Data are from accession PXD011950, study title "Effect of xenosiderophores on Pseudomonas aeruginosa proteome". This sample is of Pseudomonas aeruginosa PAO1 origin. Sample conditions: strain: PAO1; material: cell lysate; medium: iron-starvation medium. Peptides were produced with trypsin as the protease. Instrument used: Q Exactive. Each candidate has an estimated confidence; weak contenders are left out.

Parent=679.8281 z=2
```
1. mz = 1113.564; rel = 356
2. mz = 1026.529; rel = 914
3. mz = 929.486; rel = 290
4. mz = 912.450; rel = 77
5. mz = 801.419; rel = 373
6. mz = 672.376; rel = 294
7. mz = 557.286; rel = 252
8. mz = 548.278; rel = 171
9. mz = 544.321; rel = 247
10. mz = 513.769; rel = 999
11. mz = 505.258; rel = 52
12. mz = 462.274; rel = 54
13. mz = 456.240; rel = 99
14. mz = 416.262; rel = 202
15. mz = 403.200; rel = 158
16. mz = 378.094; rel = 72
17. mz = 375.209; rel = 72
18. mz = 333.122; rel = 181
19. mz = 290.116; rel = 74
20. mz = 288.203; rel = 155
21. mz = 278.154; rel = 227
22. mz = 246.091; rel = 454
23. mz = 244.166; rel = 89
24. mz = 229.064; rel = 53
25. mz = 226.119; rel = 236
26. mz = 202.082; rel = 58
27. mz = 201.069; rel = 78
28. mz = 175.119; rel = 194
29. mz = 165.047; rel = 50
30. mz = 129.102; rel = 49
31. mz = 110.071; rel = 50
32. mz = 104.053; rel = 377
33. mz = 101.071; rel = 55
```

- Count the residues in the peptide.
  11 residues long.

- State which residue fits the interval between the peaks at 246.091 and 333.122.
  Observed 87.031, residue mass 87.032, matched to serine (S).

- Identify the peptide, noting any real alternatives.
  MNSPQEQQQIR
Confidence: 99%

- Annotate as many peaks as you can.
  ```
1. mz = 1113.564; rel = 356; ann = y9
2. mz = 1026.529; rel = 914; ann = y8
3. mz = 929.486; rel = 290; ann = y7
4. mz = 912.450; rel = 77; ann = y7-17
5. mz = 801.419; rel = 373; ann = y6
6. mz = 672.376; rel = 294; ann = y5
7. mz = 557.286; rel = 252; ann = y9^2+
8. mz = 548.278; rel = 171; ann = y9-18^2+
9. mz = 544.321; rel = 247; ann = y4
10. mz = 513.769; rel = 999; ann = y8^2+
11. mz = 505.258; rel = 52; ann = y8-17^2+
12. mz = 462.274; rel = 54; ann = none
13. mz = 456.240; rel = 99; ann = y7-18^2+
14. mz = 416.262; rel = 202; ann = y3
15. mz = 403.200; rel = 158; ann = none
16. mz = 378.094; rel = 72; ann = none
17. mz = 375.209; rel = 72; ann = none
18. mz = 333.122; rel = 181; ann = b3
19. mz = 290.116; rel = 74; ann = none
20. mz = 288.203; rel = 155; ann = y2
21. mz = 278.154; rel = 227; ann = none
22. mz = 246.091; rel = 454; ann = b2
23. mz = 244.166; rel = 89; ann = none
24. mz = 229.064; rel = 53; ann = b2-17
25. mz = 226.119; rel = 236; ann = PQ internal
26. mz = 202.082; rel = 58; ann = NS internal
27. mz = 201.069; rel = 78; ann = none
28. mz = 175.119; rel = 194; ann = y1
29. mz = 165.047; rel = 50; ann = none
30. mz = 129.102; rel = 49; ann = none
31. mz = 110.071; rel = 50; ann = none
32. mz = 104.053; rel = 377; ann = immonium M
33. mz = 101.071; rel = 55; ann = immonium Q
```